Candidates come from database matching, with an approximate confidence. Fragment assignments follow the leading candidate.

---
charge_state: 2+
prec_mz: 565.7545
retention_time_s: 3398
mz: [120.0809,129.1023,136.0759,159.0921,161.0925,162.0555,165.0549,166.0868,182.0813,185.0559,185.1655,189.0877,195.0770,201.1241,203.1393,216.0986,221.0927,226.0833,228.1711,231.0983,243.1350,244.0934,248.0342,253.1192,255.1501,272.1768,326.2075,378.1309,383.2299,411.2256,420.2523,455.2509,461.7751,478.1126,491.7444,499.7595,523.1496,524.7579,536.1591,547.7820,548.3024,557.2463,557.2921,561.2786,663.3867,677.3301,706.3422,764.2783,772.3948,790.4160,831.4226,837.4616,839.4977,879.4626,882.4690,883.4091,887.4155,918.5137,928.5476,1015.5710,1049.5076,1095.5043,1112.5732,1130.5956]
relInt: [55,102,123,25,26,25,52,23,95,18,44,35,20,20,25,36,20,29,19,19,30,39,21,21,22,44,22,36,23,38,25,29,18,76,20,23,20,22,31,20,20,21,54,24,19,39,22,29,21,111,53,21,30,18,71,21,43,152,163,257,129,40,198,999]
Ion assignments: 182.08 -> y_1 +Y | 411.23 -> y_3 +KT | 772.39 -> y_6 +FDV | 887.42 -> y_7 +D | 244.09 -> b_2 +NE | 226.08 -> b_2-18 | 216.10 -> a_2 | 557.25 -> parent-17^2+ | 120.08 -> imm. F | 136.08 -> imm. Y
Proposed peptide: NEDFDVKTY
Posterior probability: 90%
PTMs: none
Chemical formula: C50H71N11O19
Precursor mass error: +1.5 ppm
Protein: Conserved oligomeric Golgi complex subunit 5 (COG5, Q9UP83)
Location: 70-78
Precursor neutral mass: 1129.494 Da

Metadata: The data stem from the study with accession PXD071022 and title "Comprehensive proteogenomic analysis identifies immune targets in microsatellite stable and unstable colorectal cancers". Species sampled: Homo sapiens. The sample: material: primary tumor tissue (colon); clinical group: colorectal signet ring cell carcinoma; extract: HLA class I peptides (W6/32 immunoprecipitation). These are peptides measured without any protease digest. Data acquired on Orbitrap Ascend.